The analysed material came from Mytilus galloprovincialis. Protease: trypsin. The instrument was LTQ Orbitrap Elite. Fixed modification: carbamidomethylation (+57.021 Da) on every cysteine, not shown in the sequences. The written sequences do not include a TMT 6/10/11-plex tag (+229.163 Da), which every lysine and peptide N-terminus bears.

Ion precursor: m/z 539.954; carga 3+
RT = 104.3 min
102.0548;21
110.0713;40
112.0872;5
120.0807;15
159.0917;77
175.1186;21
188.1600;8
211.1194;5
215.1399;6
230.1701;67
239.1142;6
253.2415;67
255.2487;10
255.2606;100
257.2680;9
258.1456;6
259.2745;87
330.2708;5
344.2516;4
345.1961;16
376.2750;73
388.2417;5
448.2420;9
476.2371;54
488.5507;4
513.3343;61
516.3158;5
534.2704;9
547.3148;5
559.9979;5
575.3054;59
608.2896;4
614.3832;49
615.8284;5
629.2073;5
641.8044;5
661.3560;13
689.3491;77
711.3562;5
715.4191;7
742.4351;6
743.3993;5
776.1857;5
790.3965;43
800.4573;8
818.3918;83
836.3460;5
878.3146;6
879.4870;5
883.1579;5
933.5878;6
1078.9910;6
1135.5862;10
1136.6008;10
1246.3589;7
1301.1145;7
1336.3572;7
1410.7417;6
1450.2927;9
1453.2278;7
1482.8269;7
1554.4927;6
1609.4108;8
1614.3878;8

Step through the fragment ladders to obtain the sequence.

At charge 3+, a precursor m/z of 539.954 gives a neutral mass of 1616.840 Da.

Stepping through the y ions from the C-terminus, beginning from water plus a proton (19.018):
y1 376.2750: +357.2572 = K(+229.16)
y2 513.3343: +137.0593 = H
y3 614.3832: +101.0489 = T
y4 800.4573: +186.0741 = W
The last y ion falls 817.39 short of MH+, which corresponds to unidentified residues

b ions in order from the N-terminus, measured from a proton (1.007):
b1 345.1961: +344.1888 = D with the terminal +229.16
b2 476.2371: +131.0410 = M
b3 575.3054: +99.0683 = V
b4 689.3491: +114.0437 = N
b5 818.3918: +129.0427 = E

This spectrum was matched to DMVNEWTHK, which has a computed mass of 1616.839 Da.

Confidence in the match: confident
Peak annotations: Imm-E 102.0548, Imm-H 110.0713, Imm-W 159.0917, int TH-CO 211.1194, cleaved tag 230.1701, int TH 239.1142, b1 345.1961, y1 376.2750, a2 448.2420, b2 476.2371, y2 513.3343, a3 547.3148, b3 575.3054, y3 614.3832, a4 661.3560, b4 689.3491, a5 790.3965, y4 800.4573, b5 818.3918